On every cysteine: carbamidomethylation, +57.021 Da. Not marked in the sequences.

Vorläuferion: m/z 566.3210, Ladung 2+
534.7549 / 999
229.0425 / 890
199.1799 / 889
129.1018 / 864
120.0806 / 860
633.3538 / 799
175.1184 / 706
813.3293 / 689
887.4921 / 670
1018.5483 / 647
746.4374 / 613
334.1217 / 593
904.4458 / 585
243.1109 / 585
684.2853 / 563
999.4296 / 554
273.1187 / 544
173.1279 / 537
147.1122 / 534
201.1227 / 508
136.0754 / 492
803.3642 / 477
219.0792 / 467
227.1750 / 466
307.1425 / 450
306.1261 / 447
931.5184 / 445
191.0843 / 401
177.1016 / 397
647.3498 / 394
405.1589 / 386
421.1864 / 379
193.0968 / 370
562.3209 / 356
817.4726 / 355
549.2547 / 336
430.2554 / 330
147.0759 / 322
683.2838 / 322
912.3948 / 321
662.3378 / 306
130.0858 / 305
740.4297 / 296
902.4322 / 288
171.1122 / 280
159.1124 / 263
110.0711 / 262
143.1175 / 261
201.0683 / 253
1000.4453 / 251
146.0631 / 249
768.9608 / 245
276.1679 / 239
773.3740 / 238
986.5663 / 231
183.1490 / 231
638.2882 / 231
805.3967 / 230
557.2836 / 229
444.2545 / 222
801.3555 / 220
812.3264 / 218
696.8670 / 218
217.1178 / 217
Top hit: ISNALANTSLK (near certain)
PTMs: none; Precursor mass error: -1.8 ppm; Share of listed intensity explained: 22%; Backbone bonds with an ion: 7 of 10; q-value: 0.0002; Precursor neutral mass: 1130.627 Da; Order not fixed by the main ion series: N7-L10
Fragment ions: 129.10 [y1-H2O]; 633.35 [y6]; 1018.55 [y10]; 746.44 [y7]; 173.13 [a2]; 147.11 [y1]; 201.12 [b2]; 931.52 [y9]; 562.32 [y5]; 817.47 [y8]; 130.09 [y1-NH3]

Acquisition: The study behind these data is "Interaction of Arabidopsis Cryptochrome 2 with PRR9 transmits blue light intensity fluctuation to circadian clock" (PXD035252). Material from Arabidopsis thaliana was analysed. Experimental condition: genotype: PRR9:PRR9-GFP transgenic; material: seedlings; treatment: blue light 40 µmol m-2 s-1; time: 5 h blue light from ZT0 (ZT5); medium: MS medium with 3% sucrose; extract: GFP-Trap immunoprecipitation of PRR9-GFP, on-bead trypsin digest. Proteins were proteolysed with trypsin. Acquired on Orbitrap Fusion Lumos with HCD.